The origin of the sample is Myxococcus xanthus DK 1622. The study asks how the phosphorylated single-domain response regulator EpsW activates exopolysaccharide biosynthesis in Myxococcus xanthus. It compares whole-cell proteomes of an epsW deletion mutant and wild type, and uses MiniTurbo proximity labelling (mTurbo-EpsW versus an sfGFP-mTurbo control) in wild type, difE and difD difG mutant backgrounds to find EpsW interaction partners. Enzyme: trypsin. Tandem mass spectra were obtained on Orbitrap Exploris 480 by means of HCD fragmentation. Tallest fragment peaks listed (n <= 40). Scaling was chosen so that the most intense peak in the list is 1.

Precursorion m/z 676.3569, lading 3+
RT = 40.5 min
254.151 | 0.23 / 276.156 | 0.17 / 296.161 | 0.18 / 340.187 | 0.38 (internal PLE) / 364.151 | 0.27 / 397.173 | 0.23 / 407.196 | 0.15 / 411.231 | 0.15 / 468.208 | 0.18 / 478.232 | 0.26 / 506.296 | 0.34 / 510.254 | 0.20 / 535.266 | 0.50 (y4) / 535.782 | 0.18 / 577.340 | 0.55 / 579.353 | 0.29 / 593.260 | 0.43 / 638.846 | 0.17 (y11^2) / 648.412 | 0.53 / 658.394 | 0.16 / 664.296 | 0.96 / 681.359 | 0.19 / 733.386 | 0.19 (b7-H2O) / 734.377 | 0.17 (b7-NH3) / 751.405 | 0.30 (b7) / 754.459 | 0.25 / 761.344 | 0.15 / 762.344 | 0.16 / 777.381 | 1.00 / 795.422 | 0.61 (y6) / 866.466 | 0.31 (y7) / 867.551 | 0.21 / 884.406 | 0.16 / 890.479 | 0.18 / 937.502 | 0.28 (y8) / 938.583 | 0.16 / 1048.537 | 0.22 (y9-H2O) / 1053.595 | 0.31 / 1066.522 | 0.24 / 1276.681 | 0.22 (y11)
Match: QLPSEPVPLEAAFLSIC[+57.0215]R
P(correct): 0.90
Competing matches: n/a
Theoretical neutral mass: 2026.0557 Da; Error: -3.4 ppm; Bonds covered: 5 of 17; Stretches of unproven order: Q1-V7, P8-E10, F13-L14, S15-R18